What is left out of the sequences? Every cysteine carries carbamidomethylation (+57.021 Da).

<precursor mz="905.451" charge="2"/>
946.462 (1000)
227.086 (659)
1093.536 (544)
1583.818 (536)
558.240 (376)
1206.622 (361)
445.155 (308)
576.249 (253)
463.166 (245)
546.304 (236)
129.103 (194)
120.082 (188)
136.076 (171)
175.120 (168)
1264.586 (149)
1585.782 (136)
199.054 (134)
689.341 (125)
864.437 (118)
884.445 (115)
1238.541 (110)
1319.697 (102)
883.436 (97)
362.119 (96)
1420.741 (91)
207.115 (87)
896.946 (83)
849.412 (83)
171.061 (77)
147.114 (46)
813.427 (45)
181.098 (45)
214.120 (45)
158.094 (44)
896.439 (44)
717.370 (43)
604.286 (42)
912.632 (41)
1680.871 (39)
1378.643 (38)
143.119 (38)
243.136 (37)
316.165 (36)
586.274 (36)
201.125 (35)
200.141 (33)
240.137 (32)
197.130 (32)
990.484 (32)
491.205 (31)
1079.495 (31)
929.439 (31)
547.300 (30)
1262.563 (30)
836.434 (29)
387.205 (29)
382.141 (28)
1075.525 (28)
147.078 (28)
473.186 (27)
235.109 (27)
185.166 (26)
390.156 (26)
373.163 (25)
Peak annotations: none
Peptide: unidentified
Precursor neutral mass: 1808.887 Da

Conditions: Material from Arabidopsis thaliana was analysed. Conditions of this sample: strain: Col-0; genotype: wild type; material: seedlings (cotyledons); treatment: lincomycin; time: 6 days after sowing; extract: soluble protein fraction. For digestion, trypsin was used. Instrument of acquisition: Q Exactive.